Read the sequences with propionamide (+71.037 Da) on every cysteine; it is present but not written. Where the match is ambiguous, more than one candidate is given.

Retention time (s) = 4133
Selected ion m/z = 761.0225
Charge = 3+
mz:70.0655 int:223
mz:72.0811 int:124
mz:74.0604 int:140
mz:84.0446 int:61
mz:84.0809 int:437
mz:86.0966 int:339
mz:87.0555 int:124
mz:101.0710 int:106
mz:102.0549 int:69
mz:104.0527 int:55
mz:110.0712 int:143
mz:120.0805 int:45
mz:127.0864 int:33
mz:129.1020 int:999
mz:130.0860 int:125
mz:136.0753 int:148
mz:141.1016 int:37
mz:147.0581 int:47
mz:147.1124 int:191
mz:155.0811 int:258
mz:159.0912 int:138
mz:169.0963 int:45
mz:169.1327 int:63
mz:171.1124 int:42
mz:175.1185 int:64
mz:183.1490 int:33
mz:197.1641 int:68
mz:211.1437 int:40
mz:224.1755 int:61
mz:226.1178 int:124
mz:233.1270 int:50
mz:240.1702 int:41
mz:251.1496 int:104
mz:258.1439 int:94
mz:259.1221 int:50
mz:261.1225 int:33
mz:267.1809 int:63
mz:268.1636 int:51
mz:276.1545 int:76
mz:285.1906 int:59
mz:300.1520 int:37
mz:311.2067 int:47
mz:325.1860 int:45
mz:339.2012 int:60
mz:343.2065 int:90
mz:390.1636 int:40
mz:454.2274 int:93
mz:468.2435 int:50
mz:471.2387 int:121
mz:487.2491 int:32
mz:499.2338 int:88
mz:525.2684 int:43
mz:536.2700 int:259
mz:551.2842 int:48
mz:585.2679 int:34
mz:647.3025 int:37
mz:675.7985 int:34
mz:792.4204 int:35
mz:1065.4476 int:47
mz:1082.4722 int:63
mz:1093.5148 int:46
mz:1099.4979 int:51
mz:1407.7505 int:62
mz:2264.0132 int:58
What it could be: {"[+43.0058]-KLGEMWNNTAADDKQPYEK": "35%"}
Precursor neutral mass: 2280.046 Da
Marked peaks:
y1-H2O	129.1020
imm K-NH3	84.0809
imm L/I	86.0966
y4	536.2700
imm P	70.0655
y1	147.1124
imm Y	136.0753
y1++	74.0604
imm W	159.0912
y1-NH3	130.0860
imm N	87.0555
imm Q	101.0710
y2-H2O	258.1439
y7++	454.2274
y2	276.1545
imm E	102.0549
b2-H2O	267.1809
imm E-H2O	84.0446
b2	285.1906
imm M	104.0527
b9-H2O	1099.4979
b2-NH3	268.1636
y9	1093.5148
b3-NH3	325.1860
internal-PYE	390.1636
internal-LGE	300.1520
y5-NH3	647.3025
y6	792.4204
b5-NH3	585.2679

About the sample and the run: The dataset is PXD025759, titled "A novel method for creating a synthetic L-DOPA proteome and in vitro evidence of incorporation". Source species: Homo sapiens. The sample: strain: SH-SY5Y; material: cell lysate tryptic digest (pooled, untreated cells); treatment: none (unconverted control digest); dose: none. Protein digestion was performed with trypsin. MS used: Q Exactive.